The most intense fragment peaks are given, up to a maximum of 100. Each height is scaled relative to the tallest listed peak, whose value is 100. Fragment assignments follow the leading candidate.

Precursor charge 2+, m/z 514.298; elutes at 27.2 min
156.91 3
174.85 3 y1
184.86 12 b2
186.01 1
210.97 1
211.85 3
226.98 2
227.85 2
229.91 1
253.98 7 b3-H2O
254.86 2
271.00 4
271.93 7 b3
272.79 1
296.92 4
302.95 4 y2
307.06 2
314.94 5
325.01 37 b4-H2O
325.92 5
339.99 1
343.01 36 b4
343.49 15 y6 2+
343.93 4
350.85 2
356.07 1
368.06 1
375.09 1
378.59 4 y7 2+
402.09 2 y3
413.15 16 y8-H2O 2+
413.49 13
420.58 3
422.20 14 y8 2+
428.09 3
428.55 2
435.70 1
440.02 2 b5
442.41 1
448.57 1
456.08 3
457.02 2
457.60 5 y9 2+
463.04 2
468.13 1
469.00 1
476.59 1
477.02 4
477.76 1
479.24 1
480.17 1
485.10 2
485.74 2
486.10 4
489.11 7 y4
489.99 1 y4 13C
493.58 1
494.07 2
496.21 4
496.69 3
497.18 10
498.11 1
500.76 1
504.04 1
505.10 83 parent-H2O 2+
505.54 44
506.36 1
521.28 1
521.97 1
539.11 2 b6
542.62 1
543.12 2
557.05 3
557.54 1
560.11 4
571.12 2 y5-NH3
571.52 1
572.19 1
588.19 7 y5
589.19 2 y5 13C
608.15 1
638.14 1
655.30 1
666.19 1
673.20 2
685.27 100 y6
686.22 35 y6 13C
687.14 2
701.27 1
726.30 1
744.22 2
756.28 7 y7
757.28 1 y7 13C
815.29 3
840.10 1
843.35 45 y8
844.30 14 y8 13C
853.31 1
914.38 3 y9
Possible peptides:
- LASAPVSVQR: 99%
Mods: none; Explained intensity: 70%; Precursor neutral mass: 1026.581 Da; Order not shown by the fragments: none

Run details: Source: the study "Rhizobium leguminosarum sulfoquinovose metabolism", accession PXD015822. Organism: Rhizobium cf. leguminosarum. Sample conditions: material: whole cell lysate; treatment: sulfoquinovose. Digestion enzyme: trypsin. Acquisition: CID on LTQ Orbitrap Elite. Fragment tolerance: 0.5 m/z.